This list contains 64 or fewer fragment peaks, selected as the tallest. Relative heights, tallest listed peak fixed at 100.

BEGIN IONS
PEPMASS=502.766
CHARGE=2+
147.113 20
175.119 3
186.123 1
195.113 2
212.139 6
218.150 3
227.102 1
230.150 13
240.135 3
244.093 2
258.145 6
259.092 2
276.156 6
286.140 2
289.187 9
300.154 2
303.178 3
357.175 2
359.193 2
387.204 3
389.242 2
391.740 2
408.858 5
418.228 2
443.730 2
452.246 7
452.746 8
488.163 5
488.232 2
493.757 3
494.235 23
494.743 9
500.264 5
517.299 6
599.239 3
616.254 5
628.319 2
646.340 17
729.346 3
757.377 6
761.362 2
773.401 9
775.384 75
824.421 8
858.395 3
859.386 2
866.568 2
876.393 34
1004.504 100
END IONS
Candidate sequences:
- TKEEVEAAK	99%
Mods: none
Formula: C42H73N11O17
Matched intensity: 44%
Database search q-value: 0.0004
Taxon: Homo sapiens
Residues whose order the peaks leave open: none
Peak annotations: 147.113 = y1+ | 218.150 = y2+ | 289.187 = y3+ | 418.228 = y4+ | 517.299 = y5+ | 646.340 = y6+ | 775.384 = y7+ | 452.246 = y8++ | 230.150 = b2+ | 359.193 = b3+ | 488.232 = b4+ | 757.377 = y7-H2O+ | 443.730 = y8-NH3++ | 212.139 = b2-H2O+ | 493.757 = prec-H2O++ | 240.135 = internal-KE-H2O | 258.145 = internal-KE | 259.092 = internal-EE | 300.154 = internal-VEA | 452.746 = y8++ iso1

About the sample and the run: The analysed material came from Homo sapiens. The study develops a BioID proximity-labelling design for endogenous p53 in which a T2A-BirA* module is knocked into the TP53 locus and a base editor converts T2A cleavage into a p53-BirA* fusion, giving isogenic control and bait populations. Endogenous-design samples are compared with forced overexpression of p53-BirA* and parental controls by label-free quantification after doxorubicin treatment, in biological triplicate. Sample details: strain: HCT116; material: cells; treatment: doxorubicin and biotin; dose: doxorubicin 1 µM; biotin 50 µM; time: 24 h; medium: McCoy's 5A with dialyzed FBS; extract: streptavidin enrichment of biotinylated proteins. Enzyme: trypsin. Instrument for these spectra: Q Exactive. Note that fragments of known charge are reported as if singly charged.